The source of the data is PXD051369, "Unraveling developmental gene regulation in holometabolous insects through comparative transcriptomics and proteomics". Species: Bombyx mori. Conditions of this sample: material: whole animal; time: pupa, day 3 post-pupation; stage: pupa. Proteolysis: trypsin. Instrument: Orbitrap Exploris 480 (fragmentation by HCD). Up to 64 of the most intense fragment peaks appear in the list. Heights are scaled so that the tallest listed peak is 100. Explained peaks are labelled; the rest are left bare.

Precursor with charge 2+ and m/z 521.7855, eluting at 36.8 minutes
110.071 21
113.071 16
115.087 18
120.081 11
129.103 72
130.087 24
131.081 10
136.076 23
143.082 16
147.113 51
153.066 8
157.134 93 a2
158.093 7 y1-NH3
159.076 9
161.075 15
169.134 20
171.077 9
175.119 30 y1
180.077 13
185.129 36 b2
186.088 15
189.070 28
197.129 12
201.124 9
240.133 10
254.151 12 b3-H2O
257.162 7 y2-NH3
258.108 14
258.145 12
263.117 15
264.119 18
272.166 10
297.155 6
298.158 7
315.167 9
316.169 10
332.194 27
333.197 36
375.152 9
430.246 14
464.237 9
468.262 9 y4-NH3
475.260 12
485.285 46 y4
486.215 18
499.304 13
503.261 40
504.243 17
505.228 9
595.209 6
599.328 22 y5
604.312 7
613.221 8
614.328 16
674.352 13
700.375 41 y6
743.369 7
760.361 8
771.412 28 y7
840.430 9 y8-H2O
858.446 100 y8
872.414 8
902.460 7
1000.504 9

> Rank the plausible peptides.
ALSATNPNVR, near certain, 99%

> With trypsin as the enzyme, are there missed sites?
Missed cleavages: none.

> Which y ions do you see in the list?
y1, y4, y5, y6, y7 and y8.

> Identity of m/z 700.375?
The peak at m/z 700.375 comes from y6, that is, the last 6 residues (TNPNVR), charge 1+.